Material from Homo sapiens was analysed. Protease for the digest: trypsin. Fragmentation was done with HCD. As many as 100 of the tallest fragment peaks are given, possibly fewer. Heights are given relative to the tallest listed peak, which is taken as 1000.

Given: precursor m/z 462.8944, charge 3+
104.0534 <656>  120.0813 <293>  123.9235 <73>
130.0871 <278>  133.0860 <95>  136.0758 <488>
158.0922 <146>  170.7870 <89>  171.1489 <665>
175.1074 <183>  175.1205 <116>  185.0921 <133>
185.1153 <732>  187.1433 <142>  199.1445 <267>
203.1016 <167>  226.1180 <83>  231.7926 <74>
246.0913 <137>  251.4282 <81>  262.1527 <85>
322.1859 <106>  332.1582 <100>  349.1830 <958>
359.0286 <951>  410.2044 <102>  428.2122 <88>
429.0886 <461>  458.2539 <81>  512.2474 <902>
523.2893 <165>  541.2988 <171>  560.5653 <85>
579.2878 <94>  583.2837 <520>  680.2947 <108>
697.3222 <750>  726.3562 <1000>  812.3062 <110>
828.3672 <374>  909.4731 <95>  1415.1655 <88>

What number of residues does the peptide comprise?
The peptide is 13 residues long.

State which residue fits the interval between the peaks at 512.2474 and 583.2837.
The gap amounts to 71.0363; the matching residue is alanine (A) at residue mass 71.0371.

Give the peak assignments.
175.1205: y1 +R
262.1527: y2 +S
349.1830: y3 +S
512.2474: y4 +Y
583.2837: y5 +A
697.3222: y6 +N
828.3672: y7 +M
203.1016: b2 +TT
158.0922: y1-17
332.1582: y3-17
680.2947: y6-17
185.0921: b2-18
428.2122: b5-18
541.2988: b6-18
175.1074: a2
246.0913: internal MN
104.0534: imm. M
136.0758: imm. Y

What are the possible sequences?
TTAATLMNAYSSR [0.99]

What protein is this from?
Kinesin-like protein KIF11 (KIF11, P52732), residues 222 to 234.

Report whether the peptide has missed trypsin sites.
None present.